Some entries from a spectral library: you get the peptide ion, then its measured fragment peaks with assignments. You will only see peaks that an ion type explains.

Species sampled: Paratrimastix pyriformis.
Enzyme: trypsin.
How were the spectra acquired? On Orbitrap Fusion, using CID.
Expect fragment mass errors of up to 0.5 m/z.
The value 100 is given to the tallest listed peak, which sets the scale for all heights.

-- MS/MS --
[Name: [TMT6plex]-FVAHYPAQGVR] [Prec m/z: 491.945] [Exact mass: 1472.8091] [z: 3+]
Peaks
627.37 (100) [y6]
342.85 (93) [b4 2+]
424.42 (72) [b5 2+]
547.35 (27) [b3]
684.41 (26) [b4]
314.36 (23) [y6 2+]
628.49 (22) [y6 13C]
395.90 (19) [y7 2+]
790.35 (10) [y7]
847.46 (8) [b5]
685.50 (6) [b4 13C]
459.29 (6) [y4]
530.34 (6) [y5]
548.46 (5) [b3 13C]
791.52 (3) [y7 13C]
848.50 (3) [b5 13C]
175.18 (3) [y1]
331.33 (2) [y3]
Estimated confidence: 99%

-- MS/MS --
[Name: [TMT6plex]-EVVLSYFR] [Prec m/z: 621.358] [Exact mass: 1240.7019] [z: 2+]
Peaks
612.49 (100) [precursor-H2O 2+]
883.64 (62) [y7]
757.47 (53) [b5]
359.23 (48) [b1]
902.53 (46) [b6-H2O]
557.29 (45) [b3]
670.41 (42) [b4]
784.45 (38) [y6]
458.19 (35) [b2]
1067.66 (33) [b7]
739.40 (30) [b5-H2O]
685.32 (29) [y5]
920.47 (28) [b6]
305.20 (20) [y2-NH3]
572.25 (16) [y4]
331.30 (14) [a1]
430.35 (11) [a2]
468.18 (11) [y3-NH3]
555.25 (9) [y4-NH3]
892.48 (8) [a6]
485.32 (8) [y3]
865.41 (6) [y7-H2O]
1039.66 (6) [a7]
322.13 (6) [y2]
529.35 (6) [a3]
1068.54 (5) [b7 13C]
Estimated confidence: 99%

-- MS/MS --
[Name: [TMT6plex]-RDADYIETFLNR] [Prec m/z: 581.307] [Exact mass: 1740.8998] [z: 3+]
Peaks
344.37 (100) [b4 2+]
575.56 (25) [precursor-H2O 3+]
546.88 (19) [b7 2+]
1055.69 (17) [y8]
482.38 (15) [b6 2+]
670.83 (15) [b9 2+]
650.32 (15) [y5]
1056.64 (12) [y8 13C]
251.16 (11) [b2 2+]
779.46 (10) [y6]
426.01 (9) [b5 2+]
784.46 (7) [b11 2+]
780.42 (5) [y6 13C]
651.27 (5) [y5 13C]
286.85 (4) [b3 2+]
402.24 (4) [y3]
Estimated confidence: 99%